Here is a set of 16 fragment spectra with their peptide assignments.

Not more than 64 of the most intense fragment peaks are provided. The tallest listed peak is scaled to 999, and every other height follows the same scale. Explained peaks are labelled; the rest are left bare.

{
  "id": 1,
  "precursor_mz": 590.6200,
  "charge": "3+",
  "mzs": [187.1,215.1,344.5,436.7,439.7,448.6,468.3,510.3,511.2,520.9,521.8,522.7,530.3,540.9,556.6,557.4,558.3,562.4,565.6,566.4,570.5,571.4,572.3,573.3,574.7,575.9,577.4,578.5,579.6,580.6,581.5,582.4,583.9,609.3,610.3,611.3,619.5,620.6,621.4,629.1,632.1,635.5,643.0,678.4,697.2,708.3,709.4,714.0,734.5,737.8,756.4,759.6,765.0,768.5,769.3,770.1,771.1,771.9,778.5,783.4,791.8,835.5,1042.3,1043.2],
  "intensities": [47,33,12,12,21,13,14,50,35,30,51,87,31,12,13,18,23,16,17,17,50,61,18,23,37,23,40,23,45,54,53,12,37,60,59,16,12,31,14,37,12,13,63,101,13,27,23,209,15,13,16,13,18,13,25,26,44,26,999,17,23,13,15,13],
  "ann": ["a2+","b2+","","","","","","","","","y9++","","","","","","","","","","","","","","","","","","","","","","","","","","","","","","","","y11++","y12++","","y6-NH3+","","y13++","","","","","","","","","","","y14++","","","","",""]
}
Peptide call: TLEAAIESETSGDYKR
Assignment confidence: fairly high, 90%
Next best: none close
Molecular formula: C74H120N20O30; Monoisotopic mass: 1768.8479 Da; Protein's organism: Bemisia tabaci

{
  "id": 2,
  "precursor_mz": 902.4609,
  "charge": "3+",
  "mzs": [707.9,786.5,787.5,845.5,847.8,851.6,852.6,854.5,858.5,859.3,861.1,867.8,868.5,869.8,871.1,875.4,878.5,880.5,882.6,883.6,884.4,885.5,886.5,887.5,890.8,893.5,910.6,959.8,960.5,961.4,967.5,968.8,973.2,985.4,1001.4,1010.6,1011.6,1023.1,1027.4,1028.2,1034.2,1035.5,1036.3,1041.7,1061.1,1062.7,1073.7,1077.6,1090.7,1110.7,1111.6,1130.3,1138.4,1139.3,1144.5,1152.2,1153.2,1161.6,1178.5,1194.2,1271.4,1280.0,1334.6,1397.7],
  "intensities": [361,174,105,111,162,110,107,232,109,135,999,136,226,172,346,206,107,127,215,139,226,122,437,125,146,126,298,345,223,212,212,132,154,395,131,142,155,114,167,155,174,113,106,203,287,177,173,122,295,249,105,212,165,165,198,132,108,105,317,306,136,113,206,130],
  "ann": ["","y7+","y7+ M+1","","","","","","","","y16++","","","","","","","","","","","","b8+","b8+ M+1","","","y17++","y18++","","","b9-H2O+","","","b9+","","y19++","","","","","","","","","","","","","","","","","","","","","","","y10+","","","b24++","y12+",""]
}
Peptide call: TEINDLTVVSNNAGVDNYGLGLWLK
Assignment confidence: fairly high, 90%
Next best: none close
Molecular formula: C120H189N31O40; Monoisotopic mass: 2704.3708 Da; Protein's organism: Bemisia tabaci

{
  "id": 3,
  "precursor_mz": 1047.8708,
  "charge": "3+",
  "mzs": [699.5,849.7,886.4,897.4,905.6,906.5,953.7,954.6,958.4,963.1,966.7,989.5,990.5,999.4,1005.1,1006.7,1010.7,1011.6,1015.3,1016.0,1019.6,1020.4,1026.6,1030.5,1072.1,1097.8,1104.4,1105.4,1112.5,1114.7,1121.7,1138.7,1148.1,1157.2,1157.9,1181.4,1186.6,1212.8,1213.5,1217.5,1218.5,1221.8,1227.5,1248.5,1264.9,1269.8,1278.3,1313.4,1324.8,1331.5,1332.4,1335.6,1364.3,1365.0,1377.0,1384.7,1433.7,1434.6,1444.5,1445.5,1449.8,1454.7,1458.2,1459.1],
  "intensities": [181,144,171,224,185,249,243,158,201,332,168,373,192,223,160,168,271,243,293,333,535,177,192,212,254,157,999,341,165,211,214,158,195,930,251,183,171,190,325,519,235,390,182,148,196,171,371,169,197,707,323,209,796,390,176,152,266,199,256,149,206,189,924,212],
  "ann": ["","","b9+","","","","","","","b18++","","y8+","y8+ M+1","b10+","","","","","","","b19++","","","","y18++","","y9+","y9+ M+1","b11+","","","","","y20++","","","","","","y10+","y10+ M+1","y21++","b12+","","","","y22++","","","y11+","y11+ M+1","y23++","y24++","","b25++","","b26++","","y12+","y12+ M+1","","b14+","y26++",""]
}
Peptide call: LLGMGDIEGLIDKVNELNLDDNEELIEK
Assignment confidence: high, 99%
Next best: none close
Molecular formula: C135H225N33O50S; Monoisotopic mass: 3140.5799 Da; Protein's organism: Bemisia tabaci

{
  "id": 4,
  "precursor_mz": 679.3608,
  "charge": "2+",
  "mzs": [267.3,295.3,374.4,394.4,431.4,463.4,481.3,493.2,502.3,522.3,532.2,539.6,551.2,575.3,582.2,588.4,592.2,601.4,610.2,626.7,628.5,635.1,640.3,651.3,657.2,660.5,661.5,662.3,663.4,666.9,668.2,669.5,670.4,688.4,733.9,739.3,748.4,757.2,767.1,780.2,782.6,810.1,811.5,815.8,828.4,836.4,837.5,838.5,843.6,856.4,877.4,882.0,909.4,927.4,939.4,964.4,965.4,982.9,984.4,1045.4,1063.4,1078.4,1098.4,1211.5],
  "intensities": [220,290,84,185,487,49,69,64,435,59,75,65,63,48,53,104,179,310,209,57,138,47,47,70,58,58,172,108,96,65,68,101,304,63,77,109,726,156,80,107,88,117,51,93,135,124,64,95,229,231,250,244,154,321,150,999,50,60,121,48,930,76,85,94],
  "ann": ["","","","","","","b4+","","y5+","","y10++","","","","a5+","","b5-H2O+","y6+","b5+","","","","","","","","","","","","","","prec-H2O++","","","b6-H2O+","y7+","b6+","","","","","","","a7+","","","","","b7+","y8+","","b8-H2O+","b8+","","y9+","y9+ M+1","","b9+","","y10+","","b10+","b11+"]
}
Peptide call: FFVSEFVAGNLK
Assignment confidence: high, 99%
Next best: none close
Molecular formula: C66H96N14O17; Monoisotopic mass: 1356.7078 Da; Protein's organism: Bemisia tabaci

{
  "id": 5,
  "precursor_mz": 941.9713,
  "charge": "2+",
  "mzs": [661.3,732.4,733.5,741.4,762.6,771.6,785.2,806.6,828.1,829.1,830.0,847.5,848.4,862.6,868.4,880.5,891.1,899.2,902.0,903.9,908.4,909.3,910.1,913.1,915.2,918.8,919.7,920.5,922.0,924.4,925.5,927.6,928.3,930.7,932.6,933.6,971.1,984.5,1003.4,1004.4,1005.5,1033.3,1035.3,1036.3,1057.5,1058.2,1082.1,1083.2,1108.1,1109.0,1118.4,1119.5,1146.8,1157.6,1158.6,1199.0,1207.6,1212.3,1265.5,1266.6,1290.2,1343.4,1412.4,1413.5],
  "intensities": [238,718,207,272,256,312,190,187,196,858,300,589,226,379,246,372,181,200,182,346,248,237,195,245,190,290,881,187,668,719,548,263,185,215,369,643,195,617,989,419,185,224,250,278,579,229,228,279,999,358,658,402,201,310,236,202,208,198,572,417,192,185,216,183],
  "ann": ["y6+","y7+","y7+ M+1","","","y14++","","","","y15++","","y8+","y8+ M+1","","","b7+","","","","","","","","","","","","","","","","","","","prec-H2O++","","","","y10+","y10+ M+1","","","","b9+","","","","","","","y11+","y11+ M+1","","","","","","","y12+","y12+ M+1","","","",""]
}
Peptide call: LIDEFFDGVDASIDKAK
Assignment confidence: high, 99%
Next best: none close
Molecular formula: C85H131N19O29; Monoisotopic mass: 1881.9360 Da

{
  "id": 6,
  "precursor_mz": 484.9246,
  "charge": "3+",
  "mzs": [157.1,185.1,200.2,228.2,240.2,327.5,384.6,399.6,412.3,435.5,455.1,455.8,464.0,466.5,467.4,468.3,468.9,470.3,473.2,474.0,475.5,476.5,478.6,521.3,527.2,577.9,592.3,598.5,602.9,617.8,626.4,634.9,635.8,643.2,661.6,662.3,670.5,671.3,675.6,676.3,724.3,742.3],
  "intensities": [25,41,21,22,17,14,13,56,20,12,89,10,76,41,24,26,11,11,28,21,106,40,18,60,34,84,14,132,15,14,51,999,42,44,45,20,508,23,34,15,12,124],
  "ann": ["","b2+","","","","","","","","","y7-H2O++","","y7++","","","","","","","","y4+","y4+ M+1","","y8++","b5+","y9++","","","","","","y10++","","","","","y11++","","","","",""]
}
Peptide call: IANLDQHWSQLK
Assignment confidence: high, 99%
Next best: none close
Molecular formula: C65H101N19O19; Monoisotopic mass: 1451.7521 Da; Protein's organism: Bemisia tabaci

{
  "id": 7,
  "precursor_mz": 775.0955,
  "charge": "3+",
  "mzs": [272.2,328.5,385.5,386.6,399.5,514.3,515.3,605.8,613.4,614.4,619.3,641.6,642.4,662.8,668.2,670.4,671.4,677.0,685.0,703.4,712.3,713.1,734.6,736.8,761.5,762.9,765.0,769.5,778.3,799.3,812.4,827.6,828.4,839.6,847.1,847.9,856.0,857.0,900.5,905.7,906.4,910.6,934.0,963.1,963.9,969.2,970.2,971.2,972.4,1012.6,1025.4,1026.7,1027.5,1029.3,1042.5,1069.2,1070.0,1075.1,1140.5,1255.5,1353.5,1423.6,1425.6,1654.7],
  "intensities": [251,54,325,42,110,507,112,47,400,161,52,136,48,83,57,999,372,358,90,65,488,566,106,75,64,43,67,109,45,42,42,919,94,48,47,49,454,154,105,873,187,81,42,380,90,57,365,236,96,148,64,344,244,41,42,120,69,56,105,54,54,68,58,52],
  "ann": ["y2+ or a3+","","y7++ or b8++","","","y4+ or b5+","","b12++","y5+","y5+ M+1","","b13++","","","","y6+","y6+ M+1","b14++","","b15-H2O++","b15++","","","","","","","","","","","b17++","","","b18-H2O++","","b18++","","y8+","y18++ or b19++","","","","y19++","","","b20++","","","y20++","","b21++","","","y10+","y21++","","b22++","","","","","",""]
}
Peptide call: SVLVDPGTTVLQAAAMVGVEIPR
Assignment confidence: high, 99%
Next best: none close
Molecular formula: C102H175N27O32S; Monoisotopic mass: 2322.2617 Da; Protein's organism: Bemisia tabaci

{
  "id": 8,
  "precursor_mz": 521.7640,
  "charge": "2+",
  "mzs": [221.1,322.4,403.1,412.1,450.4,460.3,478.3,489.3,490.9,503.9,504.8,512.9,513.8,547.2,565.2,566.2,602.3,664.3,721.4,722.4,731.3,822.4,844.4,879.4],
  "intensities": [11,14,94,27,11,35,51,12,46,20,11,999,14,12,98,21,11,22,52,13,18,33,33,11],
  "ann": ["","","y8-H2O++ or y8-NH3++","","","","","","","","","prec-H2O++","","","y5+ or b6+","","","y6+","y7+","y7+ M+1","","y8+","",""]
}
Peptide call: YGTGVSPFSK
Assignment confidence: high, 99%
Next best: none close
Molecular formula: C48H71N11O15; Monoisotopic mass: 1041.5131 Da; Protein's organism: Bemisia tabaci

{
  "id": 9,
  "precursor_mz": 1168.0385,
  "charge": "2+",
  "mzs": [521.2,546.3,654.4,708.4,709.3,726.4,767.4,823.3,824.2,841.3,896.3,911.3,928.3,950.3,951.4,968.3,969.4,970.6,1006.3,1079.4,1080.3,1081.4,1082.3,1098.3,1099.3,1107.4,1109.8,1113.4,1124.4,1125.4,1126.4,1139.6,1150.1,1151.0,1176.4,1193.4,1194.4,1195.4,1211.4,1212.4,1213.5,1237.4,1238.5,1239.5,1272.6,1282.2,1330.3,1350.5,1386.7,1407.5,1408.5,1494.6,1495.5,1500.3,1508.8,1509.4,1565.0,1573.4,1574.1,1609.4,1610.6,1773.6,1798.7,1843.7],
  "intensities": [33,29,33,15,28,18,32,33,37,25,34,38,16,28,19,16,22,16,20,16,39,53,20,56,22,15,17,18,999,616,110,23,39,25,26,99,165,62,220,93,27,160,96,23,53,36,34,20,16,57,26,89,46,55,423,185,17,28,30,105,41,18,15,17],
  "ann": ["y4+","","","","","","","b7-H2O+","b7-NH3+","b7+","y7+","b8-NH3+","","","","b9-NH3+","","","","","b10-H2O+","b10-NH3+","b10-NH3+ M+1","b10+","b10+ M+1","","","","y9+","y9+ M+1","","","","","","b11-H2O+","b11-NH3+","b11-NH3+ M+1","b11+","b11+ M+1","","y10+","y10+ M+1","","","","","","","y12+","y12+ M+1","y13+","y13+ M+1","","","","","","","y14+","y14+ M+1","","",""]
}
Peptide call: QFTDAYDSGLIPMEFVNTMR
Assignment confidence: high, 99%
Next best: none close
Molecular formula: C103H155N25O33S2; Monoisotopic mass: 2334.0661 Da; Protein's organism: Bemisia tabaci

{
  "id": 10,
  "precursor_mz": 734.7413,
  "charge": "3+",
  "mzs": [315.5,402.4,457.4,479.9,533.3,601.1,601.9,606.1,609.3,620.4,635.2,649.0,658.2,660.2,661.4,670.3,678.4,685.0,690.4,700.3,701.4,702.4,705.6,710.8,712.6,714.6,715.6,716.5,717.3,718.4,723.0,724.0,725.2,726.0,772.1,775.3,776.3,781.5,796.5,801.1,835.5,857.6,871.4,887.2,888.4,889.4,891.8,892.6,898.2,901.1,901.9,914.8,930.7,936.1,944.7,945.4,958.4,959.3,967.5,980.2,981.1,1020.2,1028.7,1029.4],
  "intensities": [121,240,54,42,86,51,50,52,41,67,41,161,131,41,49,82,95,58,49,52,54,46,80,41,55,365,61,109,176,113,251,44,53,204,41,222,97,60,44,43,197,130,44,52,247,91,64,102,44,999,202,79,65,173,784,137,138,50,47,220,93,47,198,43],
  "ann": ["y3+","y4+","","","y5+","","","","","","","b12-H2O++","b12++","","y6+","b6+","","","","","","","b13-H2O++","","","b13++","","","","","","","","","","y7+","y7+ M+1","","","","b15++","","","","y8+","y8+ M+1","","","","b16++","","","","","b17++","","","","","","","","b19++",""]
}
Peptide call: VFGRPIPSLFSLLNQMSPAK
Assignment confidence: high, 99%
Next best: none close
Molecular formula: C102H164N26O26S; Monoisotopic mass: 2201.2031 Da; Protein's organism: Bemisia tabaci

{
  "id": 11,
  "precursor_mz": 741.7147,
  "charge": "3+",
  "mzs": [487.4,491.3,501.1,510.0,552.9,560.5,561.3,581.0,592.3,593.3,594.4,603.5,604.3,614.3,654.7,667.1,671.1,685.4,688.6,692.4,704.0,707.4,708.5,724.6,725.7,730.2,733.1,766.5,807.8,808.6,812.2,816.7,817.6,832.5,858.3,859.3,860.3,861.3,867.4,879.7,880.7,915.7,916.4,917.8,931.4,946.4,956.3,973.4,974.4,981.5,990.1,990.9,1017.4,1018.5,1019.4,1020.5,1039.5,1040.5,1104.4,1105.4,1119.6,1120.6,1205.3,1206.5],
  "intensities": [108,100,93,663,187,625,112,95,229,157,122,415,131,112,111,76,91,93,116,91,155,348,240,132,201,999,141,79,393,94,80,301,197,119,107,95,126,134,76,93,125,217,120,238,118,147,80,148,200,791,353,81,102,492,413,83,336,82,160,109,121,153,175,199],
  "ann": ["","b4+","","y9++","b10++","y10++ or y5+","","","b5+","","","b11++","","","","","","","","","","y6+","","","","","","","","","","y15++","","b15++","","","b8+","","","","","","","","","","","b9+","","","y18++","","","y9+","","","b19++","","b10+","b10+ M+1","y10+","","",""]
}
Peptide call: MLMDTPGNLMTPTIFSQVVK
Assignment confidence: fairly high, 90%
Next best: none close
Molecular formula: C98H163N23O29S3; Monoisotopic mass: 2222.1149 Da; Protein's organism: Bemisia tabaci

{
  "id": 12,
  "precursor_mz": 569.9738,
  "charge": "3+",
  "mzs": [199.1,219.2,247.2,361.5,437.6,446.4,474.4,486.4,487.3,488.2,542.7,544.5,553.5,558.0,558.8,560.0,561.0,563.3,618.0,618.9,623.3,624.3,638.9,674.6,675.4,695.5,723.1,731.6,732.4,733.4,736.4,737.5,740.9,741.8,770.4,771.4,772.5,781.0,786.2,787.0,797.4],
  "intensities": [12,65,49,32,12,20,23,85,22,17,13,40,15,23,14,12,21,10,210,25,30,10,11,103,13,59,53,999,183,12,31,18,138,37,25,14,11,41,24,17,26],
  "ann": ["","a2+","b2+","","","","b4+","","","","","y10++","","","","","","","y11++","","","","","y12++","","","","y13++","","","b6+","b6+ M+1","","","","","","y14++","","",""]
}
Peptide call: FVNLFDEEGAVALRK
Assignment confidence: high, 99%
Next best: none close
Molecular formula: C78H122N20O23; Monoisotopic mass: 1706.8992 Da; Protein's organism: Bemisia tabaci

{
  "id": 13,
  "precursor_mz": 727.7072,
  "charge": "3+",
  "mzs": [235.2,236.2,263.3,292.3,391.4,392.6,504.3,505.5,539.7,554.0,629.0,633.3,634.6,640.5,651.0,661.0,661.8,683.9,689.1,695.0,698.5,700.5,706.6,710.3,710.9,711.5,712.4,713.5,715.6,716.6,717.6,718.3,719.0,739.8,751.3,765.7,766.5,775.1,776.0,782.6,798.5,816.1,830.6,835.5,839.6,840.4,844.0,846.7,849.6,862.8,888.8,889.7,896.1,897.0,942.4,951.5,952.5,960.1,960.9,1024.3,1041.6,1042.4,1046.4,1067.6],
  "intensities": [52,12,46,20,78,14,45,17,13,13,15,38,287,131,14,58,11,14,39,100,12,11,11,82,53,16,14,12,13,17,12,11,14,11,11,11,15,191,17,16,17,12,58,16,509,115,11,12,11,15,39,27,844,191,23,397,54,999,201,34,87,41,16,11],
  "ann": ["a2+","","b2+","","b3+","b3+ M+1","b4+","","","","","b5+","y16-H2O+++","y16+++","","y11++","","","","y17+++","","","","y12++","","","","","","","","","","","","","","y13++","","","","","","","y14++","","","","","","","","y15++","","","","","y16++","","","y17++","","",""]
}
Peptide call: VYQLEEVNEALQFLDDKK
Assignment confidence: high, 99%
Next best: none close
Molecular formula: C98H153N23O33; Monoisotopic mass: 2180.1001 Da; Protein's organism: Bemisia tabaci

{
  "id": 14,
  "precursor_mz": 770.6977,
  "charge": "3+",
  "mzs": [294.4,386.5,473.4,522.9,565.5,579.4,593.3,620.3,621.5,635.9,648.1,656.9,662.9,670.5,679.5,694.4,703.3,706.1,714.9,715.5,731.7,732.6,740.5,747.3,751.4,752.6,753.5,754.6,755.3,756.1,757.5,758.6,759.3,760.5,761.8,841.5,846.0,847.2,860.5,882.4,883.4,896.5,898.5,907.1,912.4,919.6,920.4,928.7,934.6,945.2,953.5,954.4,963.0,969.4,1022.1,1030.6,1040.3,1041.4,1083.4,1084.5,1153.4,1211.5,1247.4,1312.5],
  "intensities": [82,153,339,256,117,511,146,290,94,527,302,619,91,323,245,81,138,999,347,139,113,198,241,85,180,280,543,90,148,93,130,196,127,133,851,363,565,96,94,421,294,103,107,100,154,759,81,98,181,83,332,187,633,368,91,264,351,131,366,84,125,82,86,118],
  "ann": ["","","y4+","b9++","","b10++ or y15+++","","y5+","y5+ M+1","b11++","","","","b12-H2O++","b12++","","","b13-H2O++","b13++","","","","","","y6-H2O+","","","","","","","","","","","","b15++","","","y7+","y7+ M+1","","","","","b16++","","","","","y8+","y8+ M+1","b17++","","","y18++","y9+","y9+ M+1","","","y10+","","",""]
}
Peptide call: HLHTSDHSEIISALC[+45.9877]FSPNR
Assignment confidence: fairly high, 90%
Next best: none close
Molecular formula: C98H152N30O31S2; Monoisotopic mass: 2309.0681 Da; Protein's organism: Bemisia tabaci

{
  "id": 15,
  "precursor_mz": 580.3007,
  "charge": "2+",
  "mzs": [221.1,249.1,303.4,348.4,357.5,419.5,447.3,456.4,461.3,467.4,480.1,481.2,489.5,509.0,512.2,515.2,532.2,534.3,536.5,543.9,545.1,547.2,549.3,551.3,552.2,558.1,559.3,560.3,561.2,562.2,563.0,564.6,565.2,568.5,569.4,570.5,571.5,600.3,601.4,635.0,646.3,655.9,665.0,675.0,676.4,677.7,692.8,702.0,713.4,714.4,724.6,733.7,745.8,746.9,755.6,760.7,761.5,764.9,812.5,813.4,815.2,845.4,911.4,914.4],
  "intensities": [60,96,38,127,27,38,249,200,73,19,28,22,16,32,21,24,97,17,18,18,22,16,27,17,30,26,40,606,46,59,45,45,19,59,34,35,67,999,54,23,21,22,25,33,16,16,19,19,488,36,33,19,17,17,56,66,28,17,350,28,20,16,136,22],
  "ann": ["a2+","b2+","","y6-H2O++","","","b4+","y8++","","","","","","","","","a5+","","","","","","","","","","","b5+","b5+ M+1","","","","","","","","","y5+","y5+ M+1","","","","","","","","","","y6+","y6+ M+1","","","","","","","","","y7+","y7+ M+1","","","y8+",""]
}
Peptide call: C[+45.9877]VVVLPDNVR
Assignment confidence: fairly high, 90%
Next best: none close
Molecular formula: C49H86N14O14S2; Monoisotopic mass: 1158.5889 Da; Protein's organism: Bemisia tabaci

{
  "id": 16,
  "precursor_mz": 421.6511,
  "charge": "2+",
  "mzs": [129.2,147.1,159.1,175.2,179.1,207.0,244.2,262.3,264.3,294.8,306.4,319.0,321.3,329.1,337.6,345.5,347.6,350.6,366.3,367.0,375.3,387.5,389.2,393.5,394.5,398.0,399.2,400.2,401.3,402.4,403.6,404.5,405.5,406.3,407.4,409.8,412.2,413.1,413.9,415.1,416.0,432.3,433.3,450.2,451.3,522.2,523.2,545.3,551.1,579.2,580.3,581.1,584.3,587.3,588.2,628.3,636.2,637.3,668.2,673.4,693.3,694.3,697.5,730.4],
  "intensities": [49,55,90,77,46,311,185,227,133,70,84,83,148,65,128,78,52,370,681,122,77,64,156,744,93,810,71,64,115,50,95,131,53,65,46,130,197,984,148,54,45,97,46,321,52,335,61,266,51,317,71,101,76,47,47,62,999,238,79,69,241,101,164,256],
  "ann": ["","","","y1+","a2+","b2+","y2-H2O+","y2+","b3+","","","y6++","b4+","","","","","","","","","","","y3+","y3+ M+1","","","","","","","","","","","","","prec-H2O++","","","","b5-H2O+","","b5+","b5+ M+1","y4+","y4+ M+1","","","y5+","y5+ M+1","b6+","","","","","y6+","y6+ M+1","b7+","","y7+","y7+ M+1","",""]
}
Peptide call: C[+45.9877]GGGEMSR
Assignment confidence: high, 99%
Next best: none close
Molecular formula: C29H51N11O12S3; Monoisotopic mass: 841.2881 Da; Protein's organism: Bemisia tabaci

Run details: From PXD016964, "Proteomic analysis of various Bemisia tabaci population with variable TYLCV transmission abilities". Sample: Bemisia tabaci. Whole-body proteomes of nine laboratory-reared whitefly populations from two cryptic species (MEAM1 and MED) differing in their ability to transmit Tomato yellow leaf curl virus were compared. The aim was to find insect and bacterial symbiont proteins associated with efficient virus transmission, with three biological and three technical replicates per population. Sample conditions: material: whole adult insects; medium: cotton seedlings. Enzyme used for proteolysis: trypsin. Acquisition instrument: LTQ Orbitrap Velos. Expect fragment mass errors of up to 0.5 m/z.